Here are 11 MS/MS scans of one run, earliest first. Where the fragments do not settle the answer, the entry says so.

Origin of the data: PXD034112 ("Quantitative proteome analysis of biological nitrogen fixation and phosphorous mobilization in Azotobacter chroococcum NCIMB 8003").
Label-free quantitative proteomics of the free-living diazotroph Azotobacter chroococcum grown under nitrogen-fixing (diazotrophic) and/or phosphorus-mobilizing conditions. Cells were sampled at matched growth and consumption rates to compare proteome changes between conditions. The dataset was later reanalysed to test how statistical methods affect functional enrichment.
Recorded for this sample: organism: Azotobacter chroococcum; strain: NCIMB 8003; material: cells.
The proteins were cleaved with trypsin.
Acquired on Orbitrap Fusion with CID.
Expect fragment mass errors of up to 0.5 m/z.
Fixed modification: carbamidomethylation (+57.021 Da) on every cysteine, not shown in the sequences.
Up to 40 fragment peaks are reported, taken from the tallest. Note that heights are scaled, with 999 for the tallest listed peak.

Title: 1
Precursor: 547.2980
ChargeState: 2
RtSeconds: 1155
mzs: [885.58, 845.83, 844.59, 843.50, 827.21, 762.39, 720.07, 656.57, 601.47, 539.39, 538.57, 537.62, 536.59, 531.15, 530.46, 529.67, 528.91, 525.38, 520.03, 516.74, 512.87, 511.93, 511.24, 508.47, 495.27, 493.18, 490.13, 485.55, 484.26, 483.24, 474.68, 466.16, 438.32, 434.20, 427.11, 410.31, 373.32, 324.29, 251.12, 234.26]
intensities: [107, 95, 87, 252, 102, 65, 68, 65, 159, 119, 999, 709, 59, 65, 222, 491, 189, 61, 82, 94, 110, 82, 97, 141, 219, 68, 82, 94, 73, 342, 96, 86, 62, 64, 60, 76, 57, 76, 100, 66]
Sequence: unknown

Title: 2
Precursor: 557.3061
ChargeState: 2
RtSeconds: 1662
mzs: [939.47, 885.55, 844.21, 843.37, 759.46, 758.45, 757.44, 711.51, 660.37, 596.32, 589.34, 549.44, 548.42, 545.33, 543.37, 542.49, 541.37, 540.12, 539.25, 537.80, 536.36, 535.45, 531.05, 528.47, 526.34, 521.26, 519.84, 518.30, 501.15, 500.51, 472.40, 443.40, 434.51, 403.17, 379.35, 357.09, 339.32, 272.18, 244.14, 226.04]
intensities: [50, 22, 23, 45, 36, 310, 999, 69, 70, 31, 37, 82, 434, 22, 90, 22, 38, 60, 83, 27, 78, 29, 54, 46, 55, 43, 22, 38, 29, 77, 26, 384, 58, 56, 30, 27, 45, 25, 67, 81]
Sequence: IDKPAADLDR
Confidence in the match: confident
Not ruled out: -
Annotation:
272.18: y2-H2O
339.32: b3-H2O
379.35: y7++
403.17: y3
443.40: y8++
518.30: y4
548.42: prec-H2O++
589.34: y5
596.32: b6
660.37: y6
711.51: b7
757.44: y7
758.45: y7 iso1
885.55: y8
939.47: b9

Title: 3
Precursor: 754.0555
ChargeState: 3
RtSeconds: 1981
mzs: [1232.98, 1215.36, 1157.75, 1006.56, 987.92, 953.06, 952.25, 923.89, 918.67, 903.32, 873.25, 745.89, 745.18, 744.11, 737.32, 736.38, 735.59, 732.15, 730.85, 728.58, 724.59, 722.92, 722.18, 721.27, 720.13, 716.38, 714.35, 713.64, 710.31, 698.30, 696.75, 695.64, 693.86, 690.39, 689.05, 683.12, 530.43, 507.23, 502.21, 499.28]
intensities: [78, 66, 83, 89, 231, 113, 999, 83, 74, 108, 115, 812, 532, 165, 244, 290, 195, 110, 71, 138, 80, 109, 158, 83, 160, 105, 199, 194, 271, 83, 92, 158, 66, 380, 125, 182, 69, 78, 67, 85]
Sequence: none found

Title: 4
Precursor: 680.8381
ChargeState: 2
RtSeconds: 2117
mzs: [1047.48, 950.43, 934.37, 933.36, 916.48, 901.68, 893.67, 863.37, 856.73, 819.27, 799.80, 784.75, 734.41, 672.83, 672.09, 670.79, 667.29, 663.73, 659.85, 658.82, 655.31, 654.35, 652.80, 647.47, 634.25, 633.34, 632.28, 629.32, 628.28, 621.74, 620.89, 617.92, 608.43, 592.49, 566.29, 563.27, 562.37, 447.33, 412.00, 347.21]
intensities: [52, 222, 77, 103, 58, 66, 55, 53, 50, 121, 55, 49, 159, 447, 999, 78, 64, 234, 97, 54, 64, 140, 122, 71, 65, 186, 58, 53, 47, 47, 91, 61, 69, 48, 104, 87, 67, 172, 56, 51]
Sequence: QWLNEQSQAEK
Confidence in the match: possible
Not ruled out: -
Annotation:
347.21: y3
562.37: y5
654.35: b5-NH3
655.31: b5-NH3 iso1
672.09: prec-H2O++
819.27: y7
916.48: y8-NH3
933.36: y8
934.37: y8 iso1

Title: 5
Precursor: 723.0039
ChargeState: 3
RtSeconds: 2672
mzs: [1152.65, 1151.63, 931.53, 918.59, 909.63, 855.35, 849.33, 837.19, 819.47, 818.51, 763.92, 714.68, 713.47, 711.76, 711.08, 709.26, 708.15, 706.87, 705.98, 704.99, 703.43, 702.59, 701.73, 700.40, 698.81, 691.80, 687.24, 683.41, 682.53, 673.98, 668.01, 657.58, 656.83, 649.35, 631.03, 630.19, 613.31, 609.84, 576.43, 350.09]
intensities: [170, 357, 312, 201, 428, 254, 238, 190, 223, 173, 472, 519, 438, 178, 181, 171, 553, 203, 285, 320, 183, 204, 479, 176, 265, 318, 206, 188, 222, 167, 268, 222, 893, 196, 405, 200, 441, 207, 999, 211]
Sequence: unassigned

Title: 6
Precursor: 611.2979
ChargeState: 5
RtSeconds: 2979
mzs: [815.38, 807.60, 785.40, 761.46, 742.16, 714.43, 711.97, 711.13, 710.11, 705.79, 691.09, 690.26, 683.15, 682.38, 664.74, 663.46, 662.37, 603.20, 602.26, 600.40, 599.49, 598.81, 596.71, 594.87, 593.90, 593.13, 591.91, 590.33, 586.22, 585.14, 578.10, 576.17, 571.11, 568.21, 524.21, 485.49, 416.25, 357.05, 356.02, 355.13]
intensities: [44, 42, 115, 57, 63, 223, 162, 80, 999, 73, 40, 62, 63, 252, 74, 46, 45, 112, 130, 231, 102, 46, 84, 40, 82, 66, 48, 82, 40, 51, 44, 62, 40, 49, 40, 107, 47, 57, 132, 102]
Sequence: no reliable match

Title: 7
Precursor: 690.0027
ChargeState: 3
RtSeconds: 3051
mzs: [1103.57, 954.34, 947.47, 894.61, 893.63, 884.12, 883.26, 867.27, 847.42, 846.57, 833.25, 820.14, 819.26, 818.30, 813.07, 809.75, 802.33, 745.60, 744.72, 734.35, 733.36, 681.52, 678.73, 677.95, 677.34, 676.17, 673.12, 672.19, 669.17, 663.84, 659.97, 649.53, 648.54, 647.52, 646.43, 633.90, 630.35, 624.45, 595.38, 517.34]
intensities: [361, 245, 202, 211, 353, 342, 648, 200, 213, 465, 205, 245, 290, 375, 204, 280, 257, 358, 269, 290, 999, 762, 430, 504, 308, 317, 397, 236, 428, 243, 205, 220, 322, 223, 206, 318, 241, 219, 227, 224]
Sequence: FGVEM(ox)IGANADTIDKAEDR
Confidence in the match: probable
Not ruled out: -
Annotation:
624.45: y11++
659.97: y12++
733.36: y6
734.35: y6 iso1
744.72: y14++
818.30: y15++
846.57: y7
847.42: y7 iso1
883.26: y16++
947.47: y8 or b18++

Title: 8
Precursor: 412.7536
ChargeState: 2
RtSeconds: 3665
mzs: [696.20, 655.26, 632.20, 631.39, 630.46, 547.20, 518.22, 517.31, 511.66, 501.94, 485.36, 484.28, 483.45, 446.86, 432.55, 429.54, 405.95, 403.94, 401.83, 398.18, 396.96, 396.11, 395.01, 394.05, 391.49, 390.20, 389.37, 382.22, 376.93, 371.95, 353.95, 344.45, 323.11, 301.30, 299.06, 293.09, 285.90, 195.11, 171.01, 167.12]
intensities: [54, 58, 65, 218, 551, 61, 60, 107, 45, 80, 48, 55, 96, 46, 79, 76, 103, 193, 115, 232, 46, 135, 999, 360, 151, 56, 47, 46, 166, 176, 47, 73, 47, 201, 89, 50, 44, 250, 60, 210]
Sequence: no confident match

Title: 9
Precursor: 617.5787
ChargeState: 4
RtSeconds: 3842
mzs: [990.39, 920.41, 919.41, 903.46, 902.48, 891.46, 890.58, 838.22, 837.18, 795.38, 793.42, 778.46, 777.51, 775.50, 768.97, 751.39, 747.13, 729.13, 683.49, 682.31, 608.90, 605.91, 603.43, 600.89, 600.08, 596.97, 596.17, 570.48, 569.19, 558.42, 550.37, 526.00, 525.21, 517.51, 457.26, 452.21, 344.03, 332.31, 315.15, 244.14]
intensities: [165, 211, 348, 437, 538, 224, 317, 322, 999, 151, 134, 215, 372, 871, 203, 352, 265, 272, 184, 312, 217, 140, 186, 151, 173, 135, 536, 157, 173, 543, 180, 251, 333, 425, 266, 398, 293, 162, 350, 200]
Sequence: SHQSELISEDILAYLAQHERK
Confidence in the match: probable
Not ruled out: -
Annotation:
558.42: y14+++ or y9++
569.19: b5 or y4
596.17: y15+++
605.91: y10-H2O++
682.31: b6
729.13: y12++
793.42: y13++
795.38: b7
837.18: y14++

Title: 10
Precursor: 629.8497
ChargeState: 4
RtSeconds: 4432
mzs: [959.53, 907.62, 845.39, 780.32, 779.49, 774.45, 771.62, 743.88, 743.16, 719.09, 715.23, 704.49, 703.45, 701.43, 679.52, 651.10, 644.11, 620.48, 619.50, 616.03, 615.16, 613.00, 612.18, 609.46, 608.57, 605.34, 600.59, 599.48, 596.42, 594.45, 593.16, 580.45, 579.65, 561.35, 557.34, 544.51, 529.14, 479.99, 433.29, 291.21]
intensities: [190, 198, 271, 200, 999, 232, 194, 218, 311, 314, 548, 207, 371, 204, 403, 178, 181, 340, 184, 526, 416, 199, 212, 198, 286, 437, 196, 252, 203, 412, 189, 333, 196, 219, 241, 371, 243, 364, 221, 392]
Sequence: unknown

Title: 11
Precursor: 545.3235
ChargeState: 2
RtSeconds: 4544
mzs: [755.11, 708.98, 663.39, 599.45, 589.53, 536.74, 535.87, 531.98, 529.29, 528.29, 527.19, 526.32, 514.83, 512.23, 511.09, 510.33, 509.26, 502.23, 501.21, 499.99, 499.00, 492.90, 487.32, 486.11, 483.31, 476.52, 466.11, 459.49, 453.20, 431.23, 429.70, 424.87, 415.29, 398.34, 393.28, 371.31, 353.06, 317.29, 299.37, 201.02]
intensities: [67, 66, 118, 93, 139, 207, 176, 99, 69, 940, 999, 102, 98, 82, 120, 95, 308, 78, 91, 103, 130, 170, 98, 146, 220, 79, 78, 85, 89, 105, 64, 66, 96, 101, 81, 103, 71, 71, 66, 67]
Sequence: unidentified